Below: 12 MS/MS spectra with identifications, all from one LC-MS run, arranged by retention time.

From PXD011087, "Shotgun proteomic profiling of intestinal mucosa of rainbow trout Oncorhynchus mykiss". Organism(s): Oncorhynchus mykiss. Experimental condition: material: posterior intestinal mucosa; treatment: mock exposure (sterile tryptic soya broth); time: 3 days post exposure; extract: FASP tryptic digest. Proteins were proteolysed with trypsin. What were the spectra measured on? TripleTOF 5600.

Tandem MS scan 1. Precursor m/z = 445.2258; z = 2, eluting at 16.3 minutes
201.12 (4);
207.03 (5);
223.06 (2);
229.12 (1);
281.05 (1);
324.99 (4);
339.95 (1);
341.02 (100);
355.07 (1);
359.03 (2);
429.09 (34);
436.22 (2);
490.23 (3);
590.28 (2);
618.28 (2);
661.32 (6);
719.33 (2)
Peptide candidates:
1. GLTQDEAR (prob. 90%)
Precursor mass error: +7.8 ppm
Cleavages seen: 3 of 7
Annotated peaks: 490.23 = y4, 618.28 = y5, 719.33 = y6, 436.22 = parent-18^2

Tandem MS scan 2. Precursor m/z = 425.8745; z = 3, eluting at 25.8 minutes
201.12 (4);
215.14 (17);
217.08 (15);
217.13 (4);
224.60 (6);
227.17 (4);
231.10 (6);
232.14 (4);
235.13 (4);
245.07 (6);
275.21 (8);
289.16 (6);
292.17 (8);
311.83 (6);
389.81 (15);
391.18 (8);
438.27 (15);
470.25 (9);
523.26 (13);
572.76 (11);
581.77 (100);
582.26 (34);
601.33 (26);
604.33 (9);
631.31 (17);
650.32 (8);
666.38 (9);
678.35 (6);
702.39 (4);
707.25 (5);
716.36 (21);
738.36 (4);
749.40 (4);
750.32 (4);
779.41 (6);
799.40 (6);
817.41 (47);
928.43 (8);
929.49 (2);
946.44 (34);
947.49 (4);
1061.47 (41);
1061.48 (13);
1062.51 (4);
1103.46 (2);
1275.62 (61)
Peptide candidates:
1. ITDETDYYKK (prob. 99%)
Precursor mass error: -1.1 ppm
Cleavages seen: 7 of 9
Annotated peaks: 438.27 = y3, 601.33 = y4, 716.36 = y5, 817.41 = y6, 946.44 = y7, 1061.48 = y8, 581.77 = y9^2, 215.14 = b2, 799.40 = y6-18, 928.43 = y7-18, 572.76 = y9-18^2, 217.08 = internal TD

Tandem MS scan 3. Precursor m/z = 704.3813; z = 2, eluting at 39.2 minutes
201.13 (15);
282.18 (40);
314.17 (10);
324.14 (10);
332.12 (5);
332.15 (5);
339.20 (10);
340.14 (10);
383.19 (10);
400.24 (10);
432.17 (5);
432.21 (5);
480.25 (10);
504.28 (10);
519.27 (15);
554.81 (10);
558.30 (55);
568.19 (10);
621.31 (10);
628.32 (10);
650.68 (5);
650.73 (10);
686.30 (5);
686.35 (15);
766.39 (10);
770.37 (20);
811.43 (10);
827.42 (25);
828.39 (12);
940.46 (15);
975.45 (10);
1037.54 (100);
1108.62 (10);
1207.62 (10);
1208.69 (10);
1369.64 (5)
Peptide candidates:
1. VTVAPIGPDGTPQR (prob. 90%)
Precursor mass error: -2.6 ppm
Cleavages seen: 6 of 13
Annotated peaks: 400.24 = y3, 558.30 = y5, 770.37 = y7, 827.42 = y8, 1037.54 = y10, 519.27 = y10^2, 201.13 = b2, 282.18 = b3-18, 339.20 = internal APIG, 480.25 = internal PIGPD

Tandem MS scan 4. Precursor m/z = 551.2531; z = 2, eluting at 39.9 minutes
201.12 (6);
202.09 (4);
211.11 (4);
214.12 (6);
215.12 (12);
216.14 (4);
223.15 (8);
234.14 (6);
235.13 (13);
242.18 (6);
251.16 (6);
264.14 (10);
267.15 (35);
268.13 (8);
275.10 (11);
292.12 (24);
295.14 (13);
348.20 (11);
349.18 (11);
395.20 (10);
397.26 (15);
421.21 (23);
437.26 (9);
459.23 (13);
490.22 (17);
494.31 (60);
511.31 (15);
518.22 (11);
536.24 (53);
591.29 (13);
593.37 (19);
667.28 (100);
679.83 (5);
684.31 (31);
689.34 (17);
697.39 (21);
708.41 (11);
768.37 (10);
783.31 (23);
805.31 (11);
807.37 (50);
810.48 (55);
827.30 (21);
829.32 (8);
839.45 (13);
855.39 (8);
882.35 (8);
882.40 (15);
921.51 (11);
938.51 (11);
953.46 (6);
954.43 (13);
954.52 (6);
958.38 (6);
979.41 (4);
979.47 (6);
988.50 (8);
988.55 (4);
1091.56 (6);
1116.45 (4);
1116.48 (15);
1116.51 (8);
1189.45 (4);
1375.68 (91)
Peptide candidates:
1. FFTEEVDSK (prob. 85%)
Precursor mass error: -9.9 ppm
Cleavages seen: 4 of 8
Annotated peaks: 234.14 = y2, 349.18 = y3, 807.37 = y7, 954.43 = y8, 295.14 = b2, 267.15 = a2

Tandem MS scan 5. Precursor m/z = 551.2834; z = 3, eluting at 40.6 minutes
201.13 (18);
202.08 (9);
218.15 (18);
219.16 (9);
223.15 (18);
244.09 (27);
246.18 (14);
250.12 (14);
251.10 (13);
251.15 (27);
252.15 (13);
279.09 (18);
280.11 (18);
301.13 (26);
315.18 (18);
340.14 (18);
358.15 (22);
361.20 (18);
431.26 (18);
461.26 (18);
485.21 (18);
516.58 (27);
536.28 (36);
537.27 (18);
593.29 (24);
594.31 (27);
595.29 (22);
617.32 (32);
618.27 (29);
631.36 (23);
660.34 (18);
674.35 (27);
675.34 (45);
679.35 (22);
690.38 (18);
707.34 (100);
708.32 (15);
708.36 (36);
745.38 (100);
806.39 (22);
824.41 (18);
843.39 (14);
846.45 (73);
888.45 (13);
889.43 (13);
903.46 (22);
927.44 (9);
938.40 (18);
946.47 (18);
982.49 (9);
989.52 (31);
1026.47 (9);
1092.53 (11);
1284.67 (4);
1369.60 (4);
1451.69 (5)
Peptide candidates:
1. HIGDLGNVTAGADNVAK (prob. 99%)
Precursor mass error: -2.5 ppm
Cleavages seen: 8 of 16
Annotated peaks: 218.15 = y2, 431.26 = y4, 617.32 = y6, 674.35 = y7, 745.38 = y8, 251.15 = b2, 536.28 = b5, 707.34 = b7, 223.15 = a2, 679.35 = a7, 244.09 = internal GAD

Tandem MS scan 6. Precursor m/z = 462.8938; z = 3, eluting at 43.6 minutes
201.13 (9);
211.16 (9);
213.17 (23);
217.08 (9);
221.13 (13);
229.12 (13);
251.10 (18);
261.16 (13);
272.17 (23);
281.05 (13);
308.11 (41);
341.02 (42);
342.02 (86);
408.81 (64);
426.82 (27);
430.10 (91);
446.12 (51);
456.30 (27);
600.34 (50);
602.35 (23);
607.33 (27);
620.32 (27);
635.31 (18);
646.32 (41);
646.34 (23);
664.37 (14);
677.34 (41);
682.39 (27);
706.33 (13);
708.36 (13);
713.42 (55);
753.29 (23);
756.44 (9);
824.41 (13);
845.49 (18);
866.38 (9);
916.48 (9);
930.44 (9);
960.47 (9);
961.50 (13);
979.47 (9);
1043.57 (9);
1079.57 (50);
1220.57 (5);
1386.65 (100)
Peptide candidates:
1. FC[+57.0215]YADKDLLNK (prob. 98%)
Precursor mass error: -3.9 ppm
Cleavages seen: 5 of 10
Annotated peaks: 261.16 = y2, 602.35 = y5, 845.49 = y7, 1079.57 = y9, 620.32 = y10^2, 308.11 = b2, 713.42 = y6-17

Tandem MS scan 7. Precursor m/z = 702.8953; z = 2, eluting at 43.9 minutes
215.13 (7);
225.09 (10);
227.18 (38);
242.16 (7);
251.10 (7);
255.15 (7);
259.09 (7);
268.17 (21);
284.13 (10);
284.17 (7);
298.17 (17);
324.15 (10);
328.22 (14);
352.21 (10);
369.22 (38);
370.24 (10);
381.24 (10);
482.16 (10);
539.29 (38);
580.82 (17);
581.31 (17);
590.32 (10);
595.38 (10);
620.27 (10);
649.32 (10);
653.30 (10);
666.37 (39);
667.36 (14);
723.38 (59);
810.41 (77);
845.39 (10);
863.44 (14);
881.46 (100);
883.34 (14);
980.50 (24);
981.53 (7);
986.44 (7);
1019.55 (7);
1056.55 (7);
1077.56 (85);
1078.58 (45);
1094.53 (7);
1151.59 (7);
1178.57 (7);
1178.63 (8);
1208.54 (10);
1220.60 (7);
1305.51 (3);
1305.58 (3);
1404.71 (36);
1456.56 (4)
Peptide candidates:
1. LLTPVASGPAEPPR (prob. 99%)
Precursor mass error: -0.9 ppm
Cleavages seen: 8 of 13
Annotated peaks: 369.22 = y3, 666.37 = y6, 723.38 = y7, 810.41 = y8, 881.46 = y9, 980.50 = y10, 1077.56 = y11, 539.29 = y11^2, 1178.63 = y12, 227.18 = b2, 328.22 = b3, 595.38 = b6, 255.15 = y2-17, 649.32 = y6-17, 863.44 = y9-18, 580.82 = y12-18^2, 581.31 = y12-17^2, 268.17 = internal PVA

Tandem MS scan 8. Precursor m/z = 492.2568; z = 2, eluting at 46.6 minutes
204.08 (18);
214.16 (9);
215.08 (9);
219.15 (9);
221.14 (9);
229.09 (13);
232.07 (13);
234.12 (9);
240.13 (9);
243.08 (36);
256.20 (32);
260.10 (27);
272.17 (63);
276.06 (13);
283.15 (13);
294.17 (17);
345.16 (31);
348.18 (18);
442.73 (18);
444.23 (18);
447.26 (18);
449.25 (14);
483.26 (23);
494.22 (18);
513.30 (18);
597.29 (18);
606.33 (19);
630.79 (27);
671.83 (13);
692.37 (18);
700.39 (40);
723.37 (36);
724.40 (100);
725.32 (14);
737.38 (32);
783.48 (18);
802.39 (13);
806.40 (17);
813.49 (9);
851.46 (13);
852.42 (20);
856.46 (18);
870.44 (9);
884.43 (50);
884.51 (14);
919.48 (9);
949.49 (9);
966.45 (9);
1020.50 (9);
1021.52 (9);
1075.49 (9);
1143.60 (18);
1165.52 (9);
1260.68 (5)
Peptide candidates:
1. VC[+57.0215]ALYVMK (prob. 85%)
Precursor mass error: +1.1 ppm
Cleavages seen: 3 of 7
Annotated peaks: 724.40 = y6, 884.43 = y7, 260.10 = b2, 444.23 = b4, 447.26 = internal ALYV

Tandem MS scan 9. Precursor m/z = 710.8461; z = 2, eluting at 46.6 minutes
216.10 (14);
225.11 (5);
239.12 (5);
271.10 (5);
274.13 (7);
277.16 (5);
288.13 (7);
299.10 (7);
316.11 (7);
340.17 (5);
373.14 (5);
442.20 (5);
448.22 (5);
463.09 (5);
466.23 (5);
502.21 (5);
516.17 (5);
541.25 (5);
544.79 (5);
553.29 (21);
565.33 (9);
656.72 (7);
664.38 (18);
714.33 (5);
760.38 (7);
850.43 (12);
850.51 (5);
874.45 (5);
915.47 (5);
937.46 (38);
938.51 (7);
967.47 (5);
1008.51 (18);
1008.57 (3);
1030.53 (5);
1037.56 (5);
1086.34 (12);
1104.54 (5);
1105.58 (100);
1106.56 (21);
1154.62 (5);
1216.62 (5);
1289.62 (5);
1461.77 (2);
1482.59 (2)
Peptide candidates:
1. WEPASGEVVQYR (prob. 90%)
Precursor mass error: -0.4 ppm
Cleavages seen: 5 of 11
Annotated peaks: 664.38 = y5, 850.43 = y7, 937.46 = y8, 1008.51 = y9, 1105.58 = y10, 553.29 = y10^2, 288.13 = a2, 442.20 = internal PASGE

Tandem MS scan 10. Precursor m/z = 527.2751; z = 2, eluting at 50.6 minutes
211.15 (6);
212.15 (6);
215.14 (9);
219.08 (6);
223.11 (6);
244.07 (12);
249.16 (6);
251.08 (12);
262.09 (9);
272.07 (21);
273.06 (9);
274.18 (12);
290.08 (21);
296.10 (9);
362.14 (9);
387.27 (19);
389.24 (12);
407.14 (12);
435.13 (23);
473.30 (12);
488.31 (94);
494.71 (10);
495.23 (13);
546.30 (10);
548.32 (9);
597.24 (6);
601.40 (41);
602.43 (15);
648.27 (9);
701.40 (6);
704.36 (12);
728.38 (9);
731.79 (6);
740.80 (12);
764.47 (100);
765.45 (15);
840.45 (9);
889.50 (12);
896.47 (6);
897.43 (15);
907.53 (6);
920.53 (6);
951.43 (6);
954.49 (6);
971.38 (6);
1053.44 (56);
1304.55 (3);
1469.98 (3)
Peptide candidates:
1. EC[+57.0215]YITLVR (prob. 98%)
Precursor mass error: +3.0 ppm
Cleavages seen: 4 of 7
Annotated peaks: 387.27 = y3, 488.31 = y4, 601.40 = y5, 764.47 = y6, 290.08 = b2, 272.07 = b2-18, 435.13 = b3-18

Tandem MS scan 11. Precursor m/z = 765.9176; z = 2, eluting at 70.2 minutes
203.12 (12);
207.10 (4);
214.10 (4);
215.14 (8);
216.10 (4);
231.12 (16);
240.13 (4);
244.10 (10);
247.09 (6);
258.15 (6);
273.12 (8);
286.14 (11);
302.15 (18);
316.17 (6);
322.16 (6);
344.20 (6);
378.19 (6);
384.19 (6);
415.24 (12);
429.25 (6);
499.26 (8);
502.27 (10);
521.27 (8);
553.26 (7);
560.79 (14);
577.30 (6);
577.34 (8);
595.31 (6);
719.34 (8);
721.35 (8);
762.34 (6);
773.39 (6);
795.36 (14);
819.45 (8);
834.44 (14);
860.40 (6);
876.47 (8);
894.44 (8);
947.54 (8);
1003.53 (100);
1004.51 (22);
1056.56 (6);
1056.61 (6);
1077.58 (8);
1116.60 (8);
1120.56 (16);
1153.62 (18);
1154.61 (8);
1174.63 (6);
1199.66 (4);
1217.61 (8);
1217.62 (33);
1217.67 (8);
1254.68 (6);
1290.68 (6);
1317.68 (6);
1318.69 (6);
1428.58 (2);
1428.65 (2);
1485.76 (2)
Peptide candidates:
1. MVALLPPTGTEVFR (prob. 90%)
Precursor mass error: -4.5 ppm
Cleavages seen: 4 of 13
Annotated peaks: 1003.53 = y9, 1116.60 = y10, 231.12 = b2, 302.15 = b3, 415.24 = b4, 203.12 = a2

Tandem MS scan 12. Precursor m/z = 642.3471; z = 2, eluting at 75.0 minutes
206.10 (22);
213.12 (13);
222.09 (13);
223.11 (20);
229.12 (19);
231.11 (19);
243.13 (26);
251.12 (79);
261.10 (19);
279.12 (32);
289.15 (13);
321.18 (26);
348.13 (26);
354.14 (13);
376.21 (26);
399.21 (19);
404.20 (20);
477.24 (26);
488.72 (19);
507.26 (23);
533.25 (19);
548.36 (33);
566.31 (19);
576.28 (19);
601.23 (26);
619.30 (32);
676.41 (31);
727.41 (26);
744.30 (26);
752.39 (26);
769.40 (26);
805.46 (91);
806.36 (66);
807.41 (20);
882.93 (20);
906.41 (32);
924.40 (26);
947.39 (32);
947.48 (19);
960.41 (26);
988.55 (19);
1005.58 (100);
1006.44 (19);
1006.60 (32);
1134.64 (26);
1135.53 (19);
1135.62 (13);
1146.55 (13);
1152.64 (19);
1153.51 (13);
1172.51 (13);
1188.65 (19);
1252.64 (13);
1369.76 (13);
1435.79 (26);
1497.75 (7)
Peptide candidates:
1. MFSIEQFIIR (prob. 99%)
Precursor mass error: +4.1 ppm
Cleavages seen: 5 of 9
Annotated peaks: 548.36 = y4, 676.41 = y5, 805.46 = y6, 1005.58 = y8, 1152.64 = y9, 988.55 = y8-17, 1134.64 = y9-18, 1135.62 = y9-17, 261.10 = b2-18, 348.13 = b3-18, 251.12 = a2